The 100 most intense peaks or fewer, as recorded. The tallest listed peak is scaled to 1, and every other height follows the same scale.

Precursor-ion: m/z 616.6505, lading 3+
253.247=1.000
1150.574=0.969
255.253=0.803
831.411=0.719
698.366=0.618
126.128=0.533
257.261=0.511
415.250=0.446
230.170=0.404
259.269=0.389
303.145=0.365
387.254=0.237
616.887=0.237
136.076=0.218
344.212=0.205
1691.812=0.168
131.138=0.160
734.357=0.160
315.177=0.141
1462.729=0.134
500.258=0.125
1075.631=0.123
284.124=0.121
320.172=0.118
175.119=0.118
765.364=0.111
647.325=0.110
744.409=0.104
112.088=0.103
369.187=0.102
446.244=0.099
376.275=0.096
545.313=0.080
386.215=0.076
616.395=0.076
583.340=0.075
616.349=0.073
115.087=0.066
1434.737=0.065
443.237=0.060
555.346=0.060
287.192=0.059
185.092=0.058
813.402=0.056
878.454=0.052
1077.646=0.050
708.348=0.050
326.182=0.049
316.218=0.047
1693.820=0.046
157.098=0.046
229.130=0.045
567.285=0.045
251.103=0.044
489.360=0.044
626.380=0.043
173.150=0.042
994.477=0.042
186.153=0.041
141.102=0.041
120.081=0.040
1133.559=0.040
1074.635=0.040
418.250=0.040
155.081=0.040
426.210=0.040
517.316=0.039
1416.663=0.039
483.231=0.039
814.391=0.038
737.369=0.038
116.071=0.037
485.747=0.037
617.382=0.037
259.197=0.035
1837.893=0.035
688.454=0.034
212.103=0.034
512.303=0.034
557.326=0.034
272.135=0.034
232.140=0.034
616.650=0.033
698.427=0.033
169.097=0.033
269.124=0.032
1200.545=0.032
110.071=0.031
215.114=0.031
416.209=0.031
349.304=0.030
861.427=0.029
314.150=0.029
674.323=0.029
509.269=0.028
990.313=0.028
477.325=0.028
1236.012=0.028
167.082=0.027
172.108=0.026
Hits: {"[TMT6plex]-GGAPADYRPSFGGPGGR": 0.99}
Theoretical neutral mass: 1846.9277 Da; Error: +1.0 ppm; Backbone bonds with an ion: 15 of 16; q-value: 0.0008; Neutral mass: 1846.930 Da
What each peak is: {"1150.574": "y11", "831.411": "y9", "698.366": "b6", "126.128": "tag reporter", "415.250": "b3", "230.170": "tag ion", "387.254": "a3", "136.076": "imm Y", "344.212": "b2", "131.138": "tag reporter", "734.357": "y8", "1462.729": "b13", "500.258": "y6", "284.124": "int(PAD)", "320.172": "int(YR)", "175.119": "y1", "647.325": "y7", "112.088": "imm R-NH3", "369.187": "y4-NH3", "386.215": "y4", "583.340": "b5", "1434.737": "a13", "443.237": "y5", "555.346": "a5", "287.192": "b1", "185.092": "int(PS)", "813.402": "y9-H2O", "708.348": "y14-H2O++", "316.218": "a2", "157.098": "int(PS-CO)", "141.102": "int(AP-CO)", "120.081": "imm F", "155.081": "int(GP)", "426.210": "y5-NH3", "1416.663": "y14-NH3", "483.231": "y6-NH3", "814.391": "y9-NH3", "485.747": "y10-NH3++", "259.197": "a1", "212.103": "int(GGP)", "512.303": "b4", "272.135": "y3-NH3", "232.140": "y2", "616.650": "parent+++", "169.097": "int(AP)", "269.124": "int(GGPG)", "215.114": "y2-NH3", "416.209": "y9++", "861.427": "b7", "509.269": "b8++", "167.082": "int(PS-H2O)"}

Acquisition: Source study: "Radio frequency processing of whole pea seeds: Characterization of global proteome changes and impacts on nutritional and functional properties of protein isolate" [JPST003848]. Source species: Lathyrus oleraceus subsp. oleraceus. Recorded for this sample: material: seed protein isolate. The peptides come from proteins digested with trypsin. The spectra were recorded on Q Exactive.